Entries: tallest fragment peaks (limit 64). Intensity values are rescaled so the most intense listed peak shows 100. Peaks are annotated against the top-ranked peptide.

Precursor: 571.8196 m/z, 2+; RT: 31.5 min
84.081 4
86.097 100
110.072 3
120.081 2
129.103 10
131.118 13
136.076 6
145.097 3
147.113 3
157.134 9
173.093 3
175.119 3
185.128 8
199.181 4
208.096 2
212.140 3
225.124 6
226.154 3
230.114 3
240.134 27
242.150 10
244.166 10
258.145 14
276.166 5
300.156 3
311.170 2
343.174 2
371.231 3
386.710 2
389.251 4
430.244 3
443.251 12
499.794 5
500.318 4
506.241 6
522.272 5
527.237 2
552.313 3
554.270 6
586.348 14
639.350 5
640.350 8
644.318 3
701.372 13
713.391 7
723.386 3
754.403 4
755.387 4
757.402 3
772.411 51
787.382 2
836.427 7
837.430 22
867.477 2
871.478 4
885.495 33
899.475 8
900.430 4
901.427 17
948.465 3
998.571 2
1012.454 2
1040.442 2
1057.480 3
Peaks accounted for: 86.10 = imm L/I, 772.41 = y_6, 885.50 = y_7, 240.13 = b_3-H2O, 258.15 = b_3, 586.35 = y_4, 701.37 = y_5, 443.25 = y_7++, 129.10 = y_1-H2O, 244.17 = y_2, 157.13 = int(IA-CO), 185.13 = int(IA), 899.48 = b_8, 713.39 = b_7, 499.79 = y_8++, 754.40 = y_6-H2O, 871.48 = a_8, 84.08 = imm K-NH3, 755.39 = y_6-NH3, 147.11 = y_1, 300.16 = int(IAD), 430.24 = y_3, 226.15 = y_2-H2O, 371.23 = b_4, 998.57 = y_8, 867.48 = y_7-H2O, 343.17 = int(ADR), 386.71 = y_6++
Call: GSIIADRWPK
How sure: 0.99
Runners-up: none
Mods: none
Chemical formula: C52H83N15O14
Monoisotopic mass: 1141.6244 Da
Mass error: +0.2 ppm
Share of listed intensity explained: 66%
Bonds covered: 8 of 9
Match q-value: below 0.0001
Taxon: Sordaria macrospora
Residues whose order the peaks leave open: G1-S2
Looks chimeric with: LQNM[Oxidation]SYLTR (2+, m/z 571.29): 175.12 = y_1, 242.15 = b_2, 276.17 = y_2, 389.25 = y_3, 552.31 = y_4, 639.35 = y_5, 900.43 = y_7

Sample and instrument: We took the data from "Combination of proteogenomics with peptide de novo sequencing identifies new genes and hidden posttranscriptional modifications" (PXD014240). In terms of species, the sample is from Sordaria macrospora. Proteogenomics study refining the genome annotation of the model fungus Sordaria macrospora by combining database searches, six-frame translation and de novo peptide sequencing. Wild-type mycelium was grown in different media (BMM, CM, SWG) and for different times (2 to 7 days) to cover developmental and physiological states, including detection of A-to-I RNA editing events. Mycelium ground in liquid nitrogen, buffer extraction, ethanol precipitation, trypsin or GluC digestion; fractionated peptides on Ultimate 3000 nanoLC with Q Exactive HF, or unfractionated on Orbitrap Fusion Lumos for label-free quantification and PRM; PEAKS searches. Sample conditions: strain: R19027 (wild type); genotype: wild type; genome: PRJNA391581; material: mycelium; time: 7 days; medium: BMM liquid medium; method: trypsin digestion, pH 8. Protein digestion was performed with trypsin.